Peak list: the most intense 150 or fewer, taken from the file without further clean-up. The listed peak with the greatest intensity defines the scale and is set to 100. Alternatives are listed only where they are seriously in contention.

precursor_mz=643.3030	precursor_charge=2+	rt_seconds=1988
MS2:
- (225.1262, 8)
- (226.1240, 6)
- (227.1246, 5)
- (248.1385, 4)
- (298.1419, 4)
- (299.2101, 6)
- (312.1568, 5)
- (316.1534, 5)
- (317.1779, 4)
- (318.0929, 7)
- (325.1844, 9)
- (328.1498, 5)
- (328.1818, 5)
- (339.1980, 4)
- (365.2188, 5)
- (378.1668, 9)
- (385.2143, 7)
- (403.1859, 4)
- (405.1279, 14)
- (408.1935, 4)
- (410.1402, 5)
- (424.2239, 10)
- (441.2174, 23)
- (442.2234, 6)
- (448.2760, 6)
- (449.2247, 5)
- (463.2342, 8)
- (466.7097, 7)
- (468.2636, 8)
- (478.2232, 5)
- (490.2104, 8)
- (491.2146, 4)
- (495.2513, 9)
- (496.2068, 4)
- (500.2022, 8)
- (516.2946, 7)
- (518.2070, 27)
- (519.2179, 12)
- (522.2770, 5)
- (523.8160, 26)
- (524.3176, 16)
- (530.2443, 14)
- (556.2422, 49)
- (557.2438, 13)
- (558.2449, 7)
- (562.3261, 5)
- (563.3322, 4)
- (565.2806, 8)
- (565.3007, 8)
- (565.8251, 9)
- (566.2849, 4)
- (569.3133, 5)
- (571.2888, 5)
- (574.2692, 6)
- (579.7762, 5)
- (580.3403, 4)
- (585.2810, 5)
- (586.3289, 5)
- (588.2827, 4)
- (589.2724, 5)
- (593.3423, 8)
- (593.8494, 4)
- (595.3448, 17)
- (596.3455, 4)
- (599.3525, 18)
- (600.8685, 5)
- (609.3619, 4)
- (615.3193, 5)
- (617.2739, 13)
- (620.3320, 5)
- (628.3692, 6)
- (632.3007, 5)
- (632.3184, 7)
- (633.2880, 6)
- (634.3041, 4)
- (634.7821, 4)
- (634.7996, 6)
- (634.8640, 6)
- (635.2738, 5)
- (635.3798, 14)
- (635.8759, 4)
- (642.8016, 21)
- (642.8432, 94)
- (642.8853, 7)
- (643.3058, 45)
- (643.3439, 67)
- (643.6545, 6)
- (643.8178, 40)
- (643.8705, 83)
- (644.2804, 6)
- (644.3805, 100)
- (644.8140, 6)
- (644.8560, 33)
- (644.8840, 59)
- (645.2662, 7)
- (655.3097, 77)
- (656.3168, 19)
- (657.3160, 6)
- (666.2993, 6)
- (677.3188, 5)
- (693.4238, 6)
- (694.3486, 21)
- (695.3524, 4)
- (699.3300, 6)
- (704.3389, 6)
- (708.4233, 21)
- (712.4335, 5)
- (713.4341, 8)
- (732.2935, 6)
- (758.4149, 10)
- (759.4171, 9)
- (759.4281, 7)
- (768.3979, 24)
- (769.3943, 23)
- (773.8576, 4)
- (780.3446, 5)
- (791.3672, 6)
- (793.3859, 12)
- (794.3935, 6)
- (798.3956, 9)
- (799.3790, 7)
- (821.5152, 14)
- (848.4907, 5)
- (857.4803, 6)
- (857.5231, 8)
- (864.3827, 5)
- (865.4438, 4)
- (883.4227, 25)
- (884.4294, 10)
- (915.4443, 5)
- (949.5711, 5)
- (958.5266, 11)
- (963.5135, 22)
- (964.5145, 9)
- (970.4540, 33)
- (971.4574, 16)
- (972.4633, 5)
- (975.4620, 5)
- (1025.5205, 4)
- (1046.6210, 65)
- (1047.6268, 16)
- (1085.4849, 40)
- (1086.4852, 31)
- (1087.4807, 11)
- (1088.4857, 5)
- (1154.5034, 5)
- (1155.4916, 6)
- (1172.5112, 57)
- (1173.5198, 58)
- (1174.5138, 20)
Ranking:
1. ISDSDIVDYMK (confidence 99%)
PTMs: none; Formula: C55H88N12O21S; Mass error: +0.5 ppm; Share of listed intensity explained: 35%; Neutral mass: 1284.591 Da
Annotated peaks: 298.1419 b3-H2O, 316.1534 b3, 318.0929 internal-DSD, 378.1668 internal-VDY, 403.1859 b4, 405.1279 internal-SDSD, 410.1402 internal-DYM, 441.2174 y3, 442.2234 y3 isotope, 490.2104 a5, 491.2146 a5 isotope, 500.2022 b5-H2O, 518.2070 b5, 556.2422 y4, 557.2438 y4 isotope, 558.2449 y4 2nd isotope, 634.3041 p-H2O++, 634.7996 p-NH3++, 643.3058 p++, 655.3097 y5, 656.3168 y5 isotope, 657.3160 y5 2nd isotope, 768.3979 y6, 769.3943 y6 isotope, 883.4227 y7, 884.4294 y7 isotope, 970.4540 y8, 971.4574 y8 isotope, 972.4633 y8 2nd isotope, 1085.4849 y9, 1086.4852 y9 isotope, 1087.4807 y9 2nd isotope, 1088.4857 y9 3rd isotope, 1154.5034 y10-H2O, 1155.4916 y10-NH3, 1172.5112 y10, 1173.5198 y10 isotope, 1174.5138 y10 2nd isotope

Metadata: Organism(s): Flavobacterium sp. F52. Cultures harvested at mid-late growth, lysed by boiling in LDS buffer, single SDS-PAGE gel band excised, reduced/alkylated, trypsin digested; nanoLC-ESI-MS/MS on Orbitrap Fusion, 60 min gradient, 25 cm column; MaxQuant LFQ. Recorded for this sample: strain: DSM2064 (UW101); material: whole cells; medium: minimal A medium with xyloglucan. The digest was prepared with trypsin. MS instrument: Orbitrap Fusion.